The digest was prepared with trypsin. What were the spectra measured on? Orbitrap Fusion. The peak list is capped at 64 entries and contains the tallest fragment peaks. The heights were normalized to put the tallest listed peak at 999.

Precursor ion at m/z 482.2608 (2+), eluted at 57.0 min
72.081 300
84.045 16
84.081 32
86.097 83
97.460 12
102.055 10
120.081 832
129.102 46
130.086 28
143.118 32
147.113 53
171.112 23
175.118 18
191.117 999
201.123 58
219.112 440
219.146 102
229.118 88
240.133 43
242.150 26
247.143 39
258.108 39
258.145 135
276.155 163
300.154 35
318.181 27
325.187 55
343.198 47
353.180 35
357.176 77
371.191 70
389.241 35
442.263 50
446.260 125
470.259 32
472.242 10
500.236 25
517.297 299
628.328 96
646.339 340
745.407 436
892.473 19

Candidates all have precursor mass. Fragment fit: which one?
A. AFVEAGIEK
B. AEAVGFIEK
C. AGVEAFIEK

It's A: AFVEAGIEK. Ion types: b and y; matched: 10 for A, 5 for B and 5 for C.

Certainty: 0.99
Interpreted peaks: 72.08 imm. V; 84.05 imm. E-H2O; 84.08 imm. K-NH3; 86.10 imm. L/I; 102.06 imm. E; 120.08 imm. F; 129.10 y1-H2O; 130.09 y1-NH3; 143.12 int. GI-CO; 147.11 y1; 171.11 int. GI; 191.12 a2; 201.12 int. VE-CO; 219.11 b2; 229.12 int. VE; 242.15 int. AGI; 247.14 int. FV; 258.11 int. EAG; 258.15 y2-H2O; 276.16 y2; 300.15 int. VEA; 318.18 b3; 357.18 int. VEAG; 371.19 int. EAGI; 389.24 y3; 446.26 y4; 517.30 y5; 628.33 y6-H2O; 646.34 y6; 745.41 y7; 892.47 y8